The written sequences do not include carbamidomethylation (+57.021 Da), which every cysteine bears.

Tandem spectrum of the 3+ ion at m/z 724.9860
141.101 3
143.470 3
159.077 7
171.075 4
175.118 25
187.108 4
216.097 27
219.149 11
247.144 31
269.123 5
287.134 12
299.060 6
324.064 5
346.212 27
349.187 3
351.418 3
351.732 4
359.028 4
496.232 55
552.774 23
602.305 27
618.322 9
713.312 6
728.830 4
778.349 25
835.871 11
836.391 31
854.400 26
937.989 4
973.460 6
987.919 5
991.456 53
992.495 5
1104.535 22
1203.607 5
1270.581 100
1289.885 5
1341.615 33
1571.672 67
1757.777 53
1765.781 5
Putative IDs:
1. GAASESVDDAPAEHSMSLQDR [99%]
Theoretical neutral mass: 2171.9389 Da
Error: -1.3 ppm
Matched intensity: 48%
Bonds covered: 11 of 20
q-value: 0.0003
From protein: Histone-lysine N-methyltransferase set-26 (set-26, Q9U263)
Residues: 1590-1610
Fragment ions:
- y1, 175.118
- y5, 618.322
- y7, 836.391
- y8, 973.460
- y11, 1270.581
- y12, 1341.615
- y13²⁺, 728.830
- y14, 1571.672
- y15²⁺, 835.871
- y16, 1757.777
- b4, 287.134
- b4-H2O, 269.123
- int AS, 159.077
- int SV, 187.108

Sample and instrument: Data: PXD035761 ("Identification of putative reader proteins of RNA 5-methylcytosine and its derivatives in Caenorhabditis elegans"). Origin (species): Caenorhabditis elegans. The sample: material: whole worm lysate, RNA bait pulldown; time: gravid adult; medium: NGM plates with E. coli HB101. The digestion used trypsin. Instrument for these spectra: Q Exactive. Processing: isotope clusters collapsed and converted to charge 1; other peaks left as measured.